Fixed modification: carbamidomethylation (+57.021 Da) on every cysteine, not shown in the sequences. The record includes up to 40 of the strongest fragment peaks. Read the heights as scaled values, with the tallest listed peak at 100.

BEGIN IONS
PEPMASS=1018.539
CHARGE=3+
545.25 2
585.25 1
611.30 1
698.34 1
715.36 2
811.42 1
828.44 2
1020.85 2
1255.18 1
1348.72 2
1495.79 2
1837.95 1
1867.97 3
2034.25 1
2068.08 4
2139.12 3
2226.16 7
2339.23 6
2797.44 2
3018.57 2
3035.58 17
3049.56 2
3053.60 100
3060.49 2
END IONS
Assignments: 545.25 is b5, 585.25 is b6-NH3, 698.34 is b7-NH3, 715.36 is b7, 811.42 is b8-NH3, 828.44 is b8, 1255.18 is y22(2+), 2226.16 is y19, 2339.23 is y20, 3053.60 is precursor
Matches:
1) LTQDSGLLKVITDPMHTPVTLFWPTDK - 0.60
2) none of these - 0.40
Measured neutral mass: 3052.595 Da

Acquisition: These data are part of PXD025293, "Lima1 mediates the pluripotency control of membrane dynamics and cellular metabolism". Species sampled: Mus musculus. The sample: treatment: proximity-dependent biotinylation of Lima1 interactors; extract: anti-biotin antibody enrichment of biotinylated peptides. Proteolysis: trypsin. These spectra were measured on timsTOF Pro. Fragments with a clear isotope pattern were recalculated as singly charged ions.